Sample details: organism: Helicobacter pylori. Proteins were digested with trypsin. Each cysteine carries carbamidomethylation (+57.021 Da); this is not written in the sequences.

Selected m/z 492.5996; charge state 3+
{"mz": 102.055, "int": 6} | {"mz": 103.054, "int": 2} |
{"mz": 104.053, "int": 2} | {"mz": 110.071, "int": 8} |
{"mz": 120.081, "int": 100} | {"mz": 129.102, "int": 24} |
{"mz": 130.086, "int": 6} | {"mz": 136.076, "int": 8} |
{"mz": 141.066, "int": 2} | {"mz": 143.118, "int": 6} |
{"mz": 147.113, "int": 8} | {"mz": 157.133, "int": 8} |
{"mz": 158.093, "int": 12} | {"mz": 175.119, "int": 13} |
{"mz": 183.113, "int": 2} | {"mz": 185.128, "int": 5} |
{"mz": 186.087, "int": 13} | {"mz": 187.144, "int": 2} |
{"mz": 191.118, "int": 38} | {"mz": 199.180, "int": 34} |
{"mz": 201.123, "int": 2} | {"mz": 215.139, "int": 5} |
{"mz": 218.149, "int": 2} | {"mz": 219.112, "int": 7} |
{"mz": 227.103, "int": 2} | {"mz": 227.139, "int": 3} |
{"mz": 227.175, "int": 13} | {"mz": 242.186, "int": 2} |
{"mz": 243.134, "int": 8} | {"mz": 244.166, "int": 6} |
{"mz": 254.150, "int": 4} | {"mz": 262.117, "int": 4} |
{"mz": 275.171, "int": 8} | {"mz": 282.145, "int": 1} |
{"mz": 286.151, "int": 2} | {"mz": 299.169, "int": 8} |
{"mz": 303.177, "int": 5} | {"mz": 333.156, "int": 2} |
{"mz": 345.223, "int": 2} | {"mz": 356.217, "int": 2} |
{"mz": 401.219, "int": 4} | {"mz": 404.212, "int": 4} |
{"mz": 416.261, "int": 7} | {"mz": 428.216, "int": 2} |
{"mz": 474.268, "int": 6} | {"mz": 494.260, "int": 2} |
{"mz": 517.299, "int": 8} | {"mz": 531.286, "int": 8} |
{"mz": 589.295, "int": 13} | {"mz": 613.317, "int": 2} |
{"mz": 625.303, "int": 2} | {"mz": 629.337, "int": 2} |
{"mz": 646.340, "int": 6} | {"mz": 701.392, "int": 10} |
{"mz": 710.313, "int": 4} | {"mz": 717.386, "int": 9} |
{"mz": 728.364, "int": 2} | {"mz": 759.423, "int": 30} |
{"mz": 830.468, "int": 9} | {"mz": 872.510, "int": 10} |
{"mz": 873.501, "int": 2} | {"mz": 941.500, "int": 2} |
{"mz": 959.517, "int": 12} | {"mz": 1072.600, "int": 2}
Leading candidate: AFNAIELKDEVAR
Confidence: 99%
Mods: none
Formula: C65H106N18O21
Monoisotopic mass: 1474.7780 Da
Precursor error: -0.7 ppm
Matched intensity: 53%
Backbone bonds with an ion: 10 of 12
Neutral mass: 1474.777 Da
Order taken from the database: A1-F2, V11-A12
Identified fragments:
{"mz": 102.055, "int": 6} (imm. E) | {"mz": 103.054, "int": 2} (?) |
{"mz": 104.053, "int": 2} (?) | {"mz": 110.071, "int": 8} (?) |
{"mz": 120.081, "int": 100} (imm. F) | {"mz": 129.102, "int": 24} (?) |
{"mz": 130.086, "int": 6} (?) | {"mz": 136.076, "int": 8} (?) |
{"mz": 141.066, "int": 2} (?) | {"mz": 143.118, "int": 6} (?) |
{"mz": 147.113, "int": 8} (?) | {"mz": 157.133, "int": 8} (internal AI-CO) |
{"mz": 158.093, "int": 12} (y1-NH3) | {"mz": 175.119, "int": 13} (y1) |
{"mz": 183.113, "int": 2} (?) | {"mz": 185.128, "int": 5} (internal AI) |
{"mz": 186.087, "int": 13} (internal NA) | {"mz": 187.144, "int": 2} (?) |
{"mz": 191.118, "int": 38} (a2) | {"mz": 199.180, "int": 34} (?) |
{"mz": 201.123, "int": 2} (?) | {"mz": 215.139, "int": 5} (internal IE-CO) |
{"mz": 218.149, "int": 2} (?) | {"mz": 219.112, "int": 7} (b2) |
{"mz": 227.103, "int": 2} (?) | {"mz": 227.139, "int": 3} (?) |
{"mz": 227.175, "int": 13} (?) | {"mz": 242.186, "int": 2} (internal LK) |
{"mz": 243.134, "int": 8} (internal IE) | {"mz": 244.166, "int": 6} (?) |
{"mz": 254.150, "int": 4} (?) | {"mz": 262.117, "int": 4} (internal FN) |
{"mz": 275.171, "int": 8} (?) | {"mz": 282.145, "int": 1} (?) |
{"mz": 286.151, "int": 2} (?) | {"mz": 299.169, "int": 8} (internal NAI) |
{"mz": 303.177, "int": 5} (?) | {"mz": 333.156, "int": 2} (b3) |
{"mz": 345.223, "int": 2} (y3) | {"mz": 356.217, "int": 2} (internal IEL) |
{"mz": 401.219, "int": 4} (?) | {"mz": 404.212, "int": 4} (?) |
{"mz": 416.261, "int": 7} (?) | {"mz": 428.216, "int": 2} (internal NAIE) |
{"mz": 474.268, "int": 6} (y4) | {"mz": 494.260, "int": 2} (?) |
{"mz": 517.299, "int": 8} (?) | {"mz": 531.286, "int": 8} (?) |
{"mz": 589.295, "int": 13} (y5) | {"mz": 613.317, "int": 2} (?) |
{"mz": 625.303, "int": 2} (?) | {"mz": 629.337, "int": 2} (y11++) |
{"mz": 646.340, "int": 6} (?) | {"mz": 701.392, "int": 10} (?) |
{"mz": 710.313, "int": 4} (?) | {"mz": 717.386, "int": 9} (y6) |
{"mz": 728.364, "int": 2} (?) | {"mz": 759.423, "int": 30} (?) |
{"mz": 830.468, "int": 9} (y7) | {"mz": 872.510, "int": 10} (?) |
{"mz": 873.501, "int": 2} (?) | {"mz": 941.500, "int": 2} (y8-H2O) |
{"mz": 959.517, "int": 12} (y8) | {"mz": 1072.600, "int": 2} (y9)
Probable second peptide in the scan: ILLELEGAK, charge 2, m/z 493.30; its peaks: 147.113: y1 | 218.149: y2 | 227.175: b2 | 275.171: y3 | 404.212: y4 | 517.299: y5 | 646.340: y6 | 759.423: y7 | 872.510: y8